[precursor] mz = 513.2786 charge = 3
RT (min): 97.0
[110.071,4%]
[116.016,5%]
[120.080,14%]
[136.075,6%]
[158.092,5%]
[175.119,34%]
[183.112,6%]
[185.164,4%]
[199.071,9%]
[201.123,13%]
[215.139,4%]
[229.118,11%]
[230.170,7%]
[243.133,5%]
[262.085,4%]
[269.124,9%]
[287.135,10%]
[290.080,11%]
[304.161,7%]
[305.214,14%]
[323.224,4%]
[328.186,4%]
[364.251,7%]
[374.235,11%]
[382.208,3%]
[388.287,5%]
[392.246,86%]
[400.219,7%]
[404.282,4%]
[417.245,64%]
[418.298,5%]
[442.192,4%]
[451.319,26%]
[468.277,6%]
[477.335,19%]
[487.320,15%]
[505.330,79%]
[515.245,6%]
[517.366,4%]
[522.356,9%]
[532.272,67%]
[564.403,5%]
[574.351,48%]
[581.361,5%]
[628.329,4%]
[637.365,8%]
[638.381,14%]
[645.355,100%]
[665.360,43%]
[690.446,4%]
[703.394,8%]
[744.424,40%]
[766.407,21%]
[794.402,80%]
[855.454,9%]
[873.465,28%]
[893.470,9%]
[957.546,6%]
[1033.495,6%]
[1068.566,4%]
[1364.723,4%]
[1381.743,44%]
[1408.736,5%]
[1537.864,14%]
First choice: [+304.2071]-SIC[+57.0215]EVLDLER
Estimated probability: 0.99
Chemical formula: C59[13C]7H113N15[15N]2O22S; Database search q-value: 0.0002; Protein match: Protein DEK (Dek, Q7TNV0); Residues: 163-172; Organism: Mus musculus; Precursor neutral mass: 1536.814 Da; Stretches of unproven order: none
Assignments: y1-NH3 (158.092), y1 (175.119), internal-EV-CO (201.123), internal-LE-CO (215.139), internal-EV (229.118), internal-LE (243.133), internal-C[+57.0215]E-CO (262.085), y2-NH3 (287.135), internal-C[+57.0215]E (290.080), y2 (304.161), intact tag (305.214), internal-VLD (328.186), a1 (364.251), b1 (392.246), y3-NH3 (400.219), y3 (417.245), a2 (477.335), b2-H2O (487.320), b2 (505.330), y4-NH3 (515.245), y4 (532.272), y5-NH3 (628.329), a3 (637.365), y5 (645.355), b3 (665.360), y6 (744.424), a4 (766.407), b4 (794.402), y7-H2O (855.454), y7 (873.465), b5 (893.470), y8 (1033.495)

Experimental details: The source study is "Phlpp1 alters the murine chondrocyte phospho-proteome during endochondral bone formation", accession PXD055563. Organism: Mus musculus. The study asks whether the phosphatases Phlpp1 and Phlpp2 regulate endochondral ossification and how their loss changes chondrocyte signaling. Chondrocytes from wild type, Phlpp1-/-, Phlpp2-/- and Phlpp1/2 double knockout mice were profiled by TMTpro-multiplexed total and phospho-proteomics, alongside transcriptomics. Recorded for this sample: material: chondrocytes; extract: total protein (unenriched); fraction: 11. Cleavage enzyme: trypsin. The mass spectrometer used for acquisition was Orbitrap Fusion Lumos.